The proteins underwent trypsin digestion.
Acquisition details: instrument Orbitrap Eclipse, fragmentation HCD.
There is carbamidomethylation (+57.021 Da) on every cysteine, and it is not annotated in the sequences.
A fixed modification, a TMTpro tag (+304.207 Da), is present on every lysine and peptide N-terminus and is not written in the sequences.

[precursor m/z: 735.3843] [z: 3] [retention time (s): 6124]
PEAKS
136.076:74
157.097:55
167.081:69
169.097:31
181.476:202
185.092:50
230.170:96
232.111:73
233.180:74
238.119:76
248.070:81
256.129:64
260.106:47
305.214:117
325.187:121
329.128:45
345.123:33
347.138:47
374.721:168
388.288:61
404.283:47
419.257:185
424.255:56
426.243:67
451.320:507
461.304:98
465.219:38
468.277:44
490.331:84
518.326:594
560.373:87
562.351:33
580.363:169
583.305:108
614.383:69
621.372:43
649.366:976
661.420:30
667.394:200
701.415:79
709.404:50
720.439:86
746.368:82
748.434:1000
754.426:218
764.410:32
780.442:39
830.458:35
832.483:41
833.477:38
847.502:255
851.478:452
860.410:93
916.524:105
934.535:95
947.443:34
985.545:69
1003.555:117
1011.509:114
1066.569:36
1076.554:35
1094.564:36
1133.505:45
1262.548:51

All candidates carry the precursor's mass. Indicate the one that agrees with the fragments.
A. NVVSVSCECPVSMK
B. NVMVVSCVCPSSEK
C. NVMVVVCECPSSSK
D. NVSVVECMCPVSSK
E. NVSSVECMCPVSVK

B - NVMVVSCVCPSSEK.

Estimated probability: 0.99
Peak annotations: {"157.097": "int(PS-CO)", "167.081": "int(PS-H2O)", "185.092": "int(PS)", "232.111": "int(CV-CO)", "248.070": "int(SC)", "260.106": "int(CV)", "305.214": "cleaved tag", "329.128": "int(VSC-H2O)", "345.123": "int(CPS)", "347.138": "int(VSC)", "419.257": "b1", "426.243": "y5++", "451.320": "y1", "490.331": "a2", "518.326": "b2", "562.351": "y2-H2O", "580.363": "y2", "621.372": "a3", "649.366": "b3", "667.394": "y3", "720.439": "a4", "748.434": "b4", "754.426": "y4", "833.477": "y5-H2O", "847.502": "b5", "851.478": "y5", "916.524": "b6-H2O", "934.535": "b6", "1011.509": "y6", "1066.569": "a7", "1076.554": "b7-H2O", "1094.564": "b7"}